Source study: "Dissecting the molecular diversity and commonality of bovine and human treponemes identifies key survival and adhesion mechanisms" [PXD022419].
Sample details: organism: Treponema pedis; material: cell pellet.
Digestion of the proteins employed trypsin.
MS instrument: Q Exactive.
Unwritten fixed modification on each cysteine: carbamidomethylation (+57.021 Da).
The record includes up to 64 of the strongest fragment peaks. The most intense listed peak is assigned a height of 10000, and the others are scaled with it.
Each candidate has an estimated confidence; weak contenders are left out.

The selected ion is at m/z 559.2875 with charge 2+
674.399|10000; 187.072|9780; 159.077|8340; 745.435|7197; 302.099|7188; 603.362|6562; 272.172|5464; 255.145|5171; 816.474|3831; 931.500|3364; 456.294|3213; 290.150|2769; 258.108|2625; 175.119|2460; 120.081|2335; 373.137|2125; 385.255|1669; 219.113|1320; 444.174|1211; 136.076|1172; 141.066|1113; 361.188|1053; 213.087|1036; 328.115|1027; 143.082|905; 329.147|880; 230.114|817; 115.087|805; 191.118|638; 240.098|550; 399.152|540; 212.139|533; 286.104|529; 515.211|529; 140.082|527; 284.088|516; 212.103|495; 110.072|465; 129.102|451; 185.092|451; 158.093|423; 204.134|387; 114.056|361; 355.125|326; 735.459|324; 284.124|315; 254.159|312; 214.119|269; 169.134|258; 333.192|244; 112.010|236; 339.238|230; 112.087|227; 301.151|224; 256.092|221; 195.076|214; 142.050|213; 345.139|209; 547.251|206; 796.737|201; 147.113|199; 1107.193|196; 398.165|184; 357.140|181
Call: DADAAAFAIPR [firm]
Intensity explained: 87%
Bonds covered: 9 of 10
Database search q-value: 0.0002
Residues the ladder does not order: D1-A2
Fragment ions: [(112.09, "R-NH3 immonium"), (115.09, "int(AA-CO)"), (120.08, "F immonium"), (143.08, "int(AA)"), (158.09, "y1-NH3"), (159.08, "a2"), (175.12, "y1"), (187.07, "b2"), (191.12, "int(AF-CO)"), (214.12, "int(AAA)"), (219.11, "int(AF)"), (255.15, "y2-NH3"), (258.11, "int(ADA)"), (272.17, "y2"), (284.09, "b3-H2O"), (290.15, "int(AAF)"), (302.10, "b3"), (329.15, "int(ADAA)"), (345.14, "a4"), (355.13, "b4-H2O"), (361.19, "int(AAAF)"), (373.14, "b4"), (385.26, "y3"), (444.17, "b5"), (456.29, "y4"), (515.21, "b6"), (603.36, "y5"), (674.40, "y6"), (745.44, "y7"), (816.47, "y8"), (931.50, "y9")]